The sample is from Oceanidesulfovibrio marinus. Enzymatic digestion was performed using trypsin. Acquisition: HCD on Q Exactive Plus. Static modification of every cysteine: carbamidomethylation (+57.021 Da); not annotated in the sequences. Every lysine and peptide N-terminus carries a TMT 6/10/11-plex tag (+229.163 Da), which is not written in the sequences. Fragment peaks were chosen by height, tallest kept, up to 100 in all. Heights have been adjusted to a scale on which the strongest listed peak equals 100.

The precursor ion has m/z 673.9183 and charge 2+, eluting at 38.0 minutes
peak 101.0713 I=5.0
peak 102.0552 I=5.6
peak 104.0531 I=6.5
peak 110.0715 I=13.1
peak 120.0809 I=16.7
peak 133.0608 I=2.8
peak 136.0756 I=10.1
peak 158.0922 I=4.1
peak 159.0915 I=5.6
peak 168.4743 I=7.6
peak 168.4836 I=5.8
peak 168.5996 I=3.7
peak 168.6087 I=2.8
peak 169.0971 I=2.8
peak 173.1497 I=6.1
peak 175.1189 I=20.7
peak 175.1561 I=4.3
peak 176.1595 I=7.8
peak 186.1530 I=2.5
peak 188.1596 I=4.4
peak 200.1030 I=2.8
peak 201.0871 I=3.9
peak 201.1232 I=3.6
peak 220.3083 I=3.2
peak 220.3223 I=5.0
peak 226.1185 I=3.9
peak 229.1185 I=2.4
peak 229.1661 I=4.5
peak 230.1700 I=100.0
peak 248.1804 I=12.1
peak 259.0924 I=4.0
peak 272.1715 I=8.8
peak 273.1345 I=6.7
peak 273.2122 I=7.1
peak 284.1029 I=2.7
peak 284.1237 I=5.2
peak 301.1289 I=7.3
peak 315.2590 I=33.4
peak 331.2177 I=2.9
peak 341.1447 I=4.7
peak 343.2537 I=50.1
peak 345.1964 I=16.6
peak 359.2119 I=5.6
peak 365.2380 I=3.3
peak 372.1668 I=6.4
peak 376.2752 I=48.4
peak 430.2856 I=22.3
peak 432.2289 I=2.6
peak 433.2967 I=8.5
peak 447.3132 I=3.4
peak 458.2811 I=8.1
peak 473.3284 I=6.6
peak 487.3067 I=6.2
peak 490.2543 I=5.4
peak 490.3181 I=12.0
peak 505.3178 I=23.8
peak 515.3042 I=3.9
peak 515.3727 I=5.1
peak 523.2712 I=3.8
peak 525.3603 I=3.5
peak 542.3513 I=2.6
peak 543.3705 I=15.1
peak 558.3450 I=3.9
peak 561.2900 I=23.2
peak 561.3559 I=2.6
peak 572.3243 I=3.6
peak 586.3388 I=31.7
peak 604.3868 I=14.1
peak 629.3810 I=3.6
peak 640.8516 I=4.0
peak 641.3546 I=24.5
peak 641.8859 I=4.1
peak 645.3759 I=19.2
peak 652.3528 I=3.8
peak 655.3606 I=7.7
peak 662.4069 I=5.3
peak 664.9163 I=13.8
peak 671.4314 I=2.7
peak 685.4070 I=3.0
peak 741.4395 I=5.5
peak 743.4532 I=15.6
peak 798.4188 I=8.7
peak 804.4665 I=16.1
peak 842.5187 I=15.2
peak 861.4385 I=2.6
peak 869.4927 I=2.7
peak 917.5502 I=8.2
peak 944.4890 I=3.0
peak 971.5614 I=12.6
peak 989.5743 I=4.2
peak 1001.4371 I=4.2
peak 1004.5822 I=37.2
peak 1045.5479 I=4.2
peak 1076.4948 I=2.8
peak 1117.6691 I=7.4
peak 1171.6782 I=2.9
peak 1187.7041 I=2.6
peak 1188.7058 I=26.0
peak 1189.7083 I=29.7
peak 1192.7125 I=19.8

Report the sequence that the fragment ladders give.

Given a precursor m/z of 673.9183 and a charge of 2+, the neutral mass equals 1345.822 Da.

y ladder, starting at 19.018 for water plus a proton, read from the C-terminus:
y1 376.2752: +357.2574 = K(+229.16)
y2 505.3178: +129.0426 = E
y3 604.3868: +99.0690 = V
y5 804.4665: +200.0797 = a gap that fits A + E (order open)
y6 917.5502: +113.0837 = L/I
y7 1004.5822: +87.0320 = S
Step from the last y ion to MH+: 342.25 = L/I with the terminal +229.16

b ladder, read from the N-terminal end, beginning with a proton (1.007):
b1 343.2537: +342.2464 = L/I with the terminal +229.16
b2 430.2856: +87.0319 = S
b3 543.3705: +113.0849 = L/I
b5 743.4532: +200.0827 = a gap that fits A + E (order open)
b6 842.5187: +99.0655 = V
b7 971.5614: +129.0427 = E
MH+ less water exceeds the last b ion by 357.26, corresponding to K(+229.16)

These steps get as far as LSL(200.0827 Da)VEK, leaving the gaps open. Each L may be isoleucine.

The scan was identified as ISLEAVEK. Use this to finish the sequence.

200.0827: EA, 200.080 by calculation
Whole peptide: calculated 1345.822 Da, measured 1345.822.

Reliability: high
Peak assignments: 230.17 [whole tag] | 343.25 [b1] | 376.28 [y1] | 1004.58 [y7] | 315.26 [a1] | 505.32 [y2] | 430.29 [b2] | 804.47 [y5] | 743.45 [b5] | 842.52 [b6] | 543.37 [b3] | 604.39 [y3] | 664.92 [precursor-H2O++] | 971.56 [b7] | 917.55 [y6] | 487.31 [y2-H2O] | 102.06 [immonium E] | 515.37 [a3] | 525.36 [b3-H2O]
Probably mixed in: DVQISGDTITVTAGGK (3+), giving 433.30 [y2] | 490.32 [y3] | 561.36 [y4] | 572.32 [b3] | 662.41 [y5] | 685.41 [b4] | 944.49 [b7]